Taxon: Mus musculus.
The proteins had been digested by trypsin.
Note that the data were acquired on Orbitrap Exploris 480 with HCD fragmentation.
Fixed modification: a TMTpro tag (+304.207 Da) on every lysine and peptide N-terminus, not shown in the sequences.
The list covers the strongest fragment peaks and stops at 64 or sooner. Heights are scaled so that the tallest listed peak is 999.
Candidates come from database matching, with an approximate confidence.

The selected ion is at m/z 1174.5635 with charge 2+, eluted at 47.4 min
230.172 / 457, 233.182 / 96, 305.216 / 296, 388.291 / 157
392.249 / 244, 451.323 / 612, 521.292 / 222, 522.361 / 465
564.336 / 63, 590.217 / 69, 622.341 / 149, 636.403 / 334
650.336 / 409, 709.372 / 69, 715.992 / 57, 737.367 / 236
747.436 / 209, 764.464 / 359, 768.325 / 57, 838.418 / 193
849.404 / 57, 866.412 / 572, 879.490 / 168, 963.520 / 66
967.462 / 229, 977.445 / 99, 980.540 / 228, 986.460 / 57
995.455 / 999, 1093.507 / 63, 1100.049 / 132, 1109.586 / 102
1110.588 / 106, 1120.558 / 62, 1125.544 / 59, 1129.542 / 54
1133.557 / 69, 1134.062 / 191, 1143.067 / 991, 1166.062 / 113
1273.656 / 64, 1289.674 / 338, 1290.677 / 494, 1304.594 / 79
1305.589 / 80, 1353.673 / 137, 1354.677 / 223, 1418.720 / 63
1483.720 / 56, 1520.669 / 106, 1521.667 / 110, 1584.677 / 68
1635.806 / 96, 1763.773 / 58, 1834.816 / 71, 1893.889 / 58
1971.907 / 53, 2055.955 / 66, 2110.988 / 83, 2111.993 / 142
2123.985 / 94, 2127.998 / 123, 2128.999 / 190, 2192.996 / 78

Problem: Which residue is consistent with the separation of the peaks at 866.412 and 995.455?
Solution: A residue mass of 129.043, that of glutamate (E), matches the observed gap of 129.043.

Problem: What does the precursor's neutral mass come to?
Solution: Taking the proton mass 1.00728 off the m/z and then multiplying by 2 gives 2347.112 Da.

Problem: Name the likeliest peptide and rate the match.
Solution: SEESEEPM[Oxidation]ETDQNAK (0.99)

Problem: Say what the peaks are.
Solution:
mz,ion
995.455,b6
451.323,y1
866.412,b5
1290.677,y9-CH4SO 13C
522.361,y2
650.336,b3
764.464,y4
1289.674,y9-CH4SO
636.403,y3
305.216,intact tag
392.249,b1
737.367,b4
967.462,a6
980.540,y6
1354.677,y9 13C
521.292,b2
747.436,y4-NH3
838.418,a5
879.490,y5
622.341,a3
1353.673,y9
1521.667,b11-CH4SO 13C
1110.588,y7 13C
1520.669,b11-CH4SO
1109.586,y7
977.445,b6-H2O
1305.589,b9-CH4SO 13C
1304.594,b9-CH4SO
709.372,a4
590.217,internal PM[Oxidation]ETD
1584.677,b11
963.520,y6-NH3
1418.720,y10-CH4SO

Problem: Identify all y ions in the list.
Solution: y1, y2, y3, y4, y5, y6, y7 and y9.

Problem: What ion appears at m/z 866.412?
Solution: At m/z 866.412 the ion is b5, which denotes the first 5 residues (SEESE), charge 1+.